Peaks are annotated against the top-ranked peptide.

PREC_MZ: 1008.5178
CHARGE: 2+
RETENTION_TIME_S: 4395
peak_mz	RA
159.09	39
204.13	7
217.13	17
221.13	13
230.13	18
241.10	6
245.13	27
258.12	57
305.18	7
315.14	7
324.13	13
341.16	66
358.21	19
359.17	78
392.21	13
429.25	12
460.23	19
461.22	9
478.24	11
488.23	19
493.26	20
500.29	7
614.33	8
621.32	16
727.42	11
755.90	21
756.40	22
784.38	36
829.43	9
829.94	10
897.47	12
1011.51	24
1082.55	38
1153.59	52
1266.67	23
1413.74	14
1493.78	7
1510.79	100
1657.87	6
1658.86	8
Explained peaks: 1510.79 (y_14) | 359.17 (b_3) | 341.16 (b_3-H2O) | 258.12 (b_2) | 1153.59 (y_11) | 159.09 (immonium W) | 1082.55 (y_10) | 784.38 (y_7) | 245.13 (internal FP) | 1011.51 (y_9) | 1266.67 (y_12) | 756.40 (y_14++ isotope) | 755.90 (y_14++) | 493.26 (y_5) | 488.23 (b_4-H2O) | 358.21 (internal PFL) | 230.13 (a_2) | 217.13 (internal FP-CO) | 621.32 (y_6) | 1413.74 (y_13) | 392.21 (y_4) | 897.47 (y_8) | 429.25 (internal PFLA) | 829.94 (y_15++ isotope) | 829.43 (y_15++) | 1658.86 (y_15 isotope) | 614.33 (internal PFLAAN) | 204.13 (y_2) | 1493.78 (y_14-NH3) | 305.18 (y_3) | 500.29 (internal PFLAA) | 1657.87 (y_15)
Ranking:
  WATFPFLAANIYQTSTGK: confident
Calculated monoisotopic mass: 2015.0153 Da
Mass error: +2.9 ppm
Intensity explained: 90%
Bond coverage: 15 of 17
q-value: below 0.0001
Measured neutral mass: 2015.021 Da
Residues whose order the peaks leave open: W1-A2, G17-K18

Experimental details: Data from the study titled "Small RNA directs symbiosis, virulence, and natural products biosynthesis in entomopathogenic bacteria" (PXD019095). In terms of species, the sample is from Photorhabdus laumondii. Digestion protease: trypsin. Data acquired on Q Exactive.